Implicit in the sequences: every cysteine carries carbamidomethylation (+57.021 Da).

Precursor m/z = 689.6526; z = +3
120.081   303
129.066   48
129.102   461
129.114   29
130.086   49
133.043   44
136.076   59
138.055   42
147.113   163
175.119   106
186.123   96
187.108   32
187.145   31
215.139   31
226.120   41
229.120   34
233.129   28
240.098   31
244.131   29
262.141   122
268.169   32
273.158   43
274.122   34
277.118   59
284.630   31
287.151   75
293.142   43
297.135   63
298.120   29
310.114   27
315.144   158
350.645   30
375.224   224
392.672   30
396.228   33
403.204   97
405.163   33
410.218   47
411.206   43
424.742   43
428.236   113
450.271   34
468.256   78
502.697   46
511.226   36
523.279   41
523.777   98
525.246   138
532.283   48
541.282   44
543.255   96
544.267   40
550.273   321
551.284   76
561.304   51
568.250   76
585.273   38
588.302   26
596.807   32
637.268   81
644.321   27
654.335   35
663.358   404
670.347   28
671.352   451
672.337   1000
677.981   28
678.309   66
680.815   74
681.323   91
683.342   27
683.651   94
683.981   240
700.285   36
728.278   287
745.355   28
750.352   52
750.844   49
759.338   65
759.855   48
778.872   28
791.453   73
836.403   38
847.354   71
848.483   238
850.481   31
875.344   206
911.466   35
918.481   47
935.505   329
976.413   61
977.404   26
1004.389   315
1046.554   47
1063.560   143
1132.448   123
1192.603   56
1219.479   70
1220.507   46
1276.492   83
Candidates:
* [-17.0265]-QRENGCFEQSGKLFNNR: near certain
Mods: cyclisation to pyroglutamate on the N-terminus | Formula: C86H131N29O29S | Theoretical neutral mass: 2065.9388 Da | Share of listed intensity explained: 49% | Bonds covered: 12 of 16 | Measured neutral mass: 2065.936 Da
Fragment assignments:
m/z 120.081: Imm-F
m/z 129.114: Imm-R
m/z 133.043: Imm-C(cam)
m/z 175.119: y(1)
m/z 186.123: internal GK
m/z 273.158: internal SGK
m/z 277.118: internal FE
m/z 284.630: b(5)++
m/z 396.228: y(6)++
m/z 403.204: y(3)
m/z 424.742: y(7)++
m/z 468.256: y(8)++
m/z 502.697: b(8)++
m/z 511.226: b(4)
m/z 523.279: y(9)-H2O++
m/z 523.777: y(9)-NH3++
m/z 532.283: y(9)++
m/z 550.273: y(4)
m/z 568.250: b(5)
m/z 588.302: y(10)-NH3++
m/z 596.807: y(10)++
m/z 663.358: y(5)
m/z 670.347: y(11)++
m/z 683.651: p-H2O+++
m/z 683.981: p-NH3+++
m/z 700.285: a(6)
m/z 728.278: b(6)
m/z 750.352: y(12)++
m/z 759.338: b(13)++
m/z 778.872: y(13)++
m/z 791.453: y(6)
m/z 847.354: a(7)
m/z 848.483: y(7)
m/z 875.344: b(7)
m/z 918.481: y(8)-NH3
m/z 935.505: y(8)
m/z 1004.389: b(8)
m/z 1046.554: y(9)-NH3
m/z 1063.560: y(9)
m/z 1132.448: b(9)
m/z 1192.603: y(10)
m/z 1219.479: b(10)
m/z 1276.492: b(11)

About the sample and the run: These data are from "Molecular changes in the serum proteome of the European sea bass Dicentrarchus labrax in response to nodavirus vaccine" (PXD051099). The sample is from Dicentrarchus labrax. Proteins were digested with trypsin. Source instrument: Orbitrap Exploris 480.